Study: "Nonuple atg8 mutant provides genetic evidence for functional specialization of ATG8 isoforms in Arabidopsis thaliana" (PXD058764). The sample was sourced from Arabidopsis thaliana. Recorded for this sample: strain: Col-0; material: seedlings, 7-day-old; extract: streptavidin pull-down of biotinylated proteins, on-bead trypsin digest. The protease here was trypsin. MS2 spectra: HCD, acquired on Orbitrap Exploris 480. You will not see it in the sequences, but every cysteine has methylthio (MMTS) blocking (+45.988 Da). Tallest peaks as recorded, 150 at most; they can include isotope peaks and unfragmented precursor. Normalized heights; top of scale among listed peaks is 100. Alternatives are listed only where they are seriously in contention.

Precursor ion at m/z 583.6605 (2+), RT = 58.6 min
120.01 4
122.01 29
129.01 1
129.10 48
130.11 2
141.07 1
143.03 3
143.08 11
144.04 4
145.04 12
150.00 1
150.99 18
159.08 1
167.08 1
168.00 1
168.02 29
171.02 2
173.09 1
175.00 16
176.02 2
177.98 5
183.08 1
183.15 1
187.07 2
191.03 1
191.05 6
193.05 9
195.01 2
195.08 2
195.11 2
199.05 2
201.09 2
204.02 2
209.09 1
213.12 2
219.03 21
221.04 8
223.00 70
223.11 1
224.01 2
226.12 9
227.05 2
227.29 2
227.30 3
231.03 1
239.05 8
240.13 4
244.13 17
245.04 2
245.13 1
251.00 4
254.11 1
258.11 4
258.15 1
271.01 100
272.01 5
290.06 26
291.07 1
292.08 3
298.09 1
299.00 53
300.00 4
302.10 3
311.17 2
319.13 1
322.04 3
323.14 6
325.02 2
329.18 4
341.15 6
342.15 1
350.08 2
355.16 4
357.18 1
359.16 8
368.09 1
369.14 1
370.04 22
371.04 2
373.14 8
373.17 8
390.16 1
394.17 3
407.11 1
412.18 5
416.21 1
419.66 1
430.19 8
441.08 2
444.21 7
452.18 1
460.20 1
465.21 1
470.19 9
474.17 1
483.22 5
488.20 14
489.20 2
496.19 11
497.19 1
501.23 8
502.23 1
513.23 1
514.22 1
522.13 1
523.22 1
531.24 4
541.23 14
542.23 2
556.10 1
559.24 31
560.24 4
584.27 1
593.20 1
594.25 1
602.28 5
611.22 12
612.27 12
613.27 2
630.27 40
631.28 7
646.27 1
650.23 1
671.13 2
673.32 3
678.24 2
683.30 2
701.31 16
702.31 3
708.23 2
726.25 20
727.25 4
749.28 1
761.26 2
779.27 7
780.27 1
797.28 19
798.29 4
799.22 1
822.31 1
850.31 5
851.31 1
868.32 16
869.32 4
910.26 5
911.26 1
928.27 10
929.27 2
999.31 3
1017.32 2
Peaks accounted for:
- 168.02: y1 +C
- 239.05: y2 +A
- 368.09: y3 +E
- 496.19: y4 +K
- 611.22: y5 +D
- 726.25: y6 +D
- 797.28: y7 +A
- 868.32: y8 +A
- 1017.32: y9 +C
- 299.00: b2 +CC
- 370.04: b3 +A
- 441.08: b4 +A
- 556.10: b5 +D
- 671.13: b6 +D
- 799.22: b7 +K
- 928.27: b8 +E
- 999.31: b9 +A
- 150.00: y1-H2O
- 221.04: y2-H2O
- 350.08: y3-H2O
- 593.20: y5-H2O
- 708.23: y6-H2O
- 779.27: y7-H2O
- 850.31: y8-H2O
- 910.26: b8-H2O
- 122.01: a1
- 271.01: a2
- 258.11: AAD internal
- 292.08: CAA internal
- 302.10: ADD internal
- 311.17: KEA-H2O internal
- 329.18: KEA internal
- 355.16: DKE-H2O internal
- 359.16: DDK internal
- 373.14: AADD internal
- 373.17: DKE internal
- 407.11: CAAD internal
- 430.19: ADDK internal
- 444.21: DKEA internal
- 488.20: DDKE internal
- 272.01: a2 isotope
- 300.00: b2 isotope
- 371.04: b3 isotope
- 489.20: DDKE internal isotope
- 497.19: y4 isotope
- 727.25: y6 isotope
- 780.27: y7-H2O isotope
- 798.29: y7 isotope
- 851.31: y8-H2O isotope
- 869.32: y8 isotope
- 911.26: b8-H2O isotope
- 929.27: b8 isotope
Putative IDs:
1. CCAADDKEAC (prob. 99%)
Elemental formula: C40H67N11O17S6; Calculated monoisotopic mass: 1165.3041 Da; Explained intensity: 46%; Cleavages seen: 9 of 9; Source protein: Albumin (ALB, P02769); Protein positions: 581-590; Measured neutral mass: 1165.306 Da; Peptide ends: one end was not made by the enzyme; Order taken from the database: none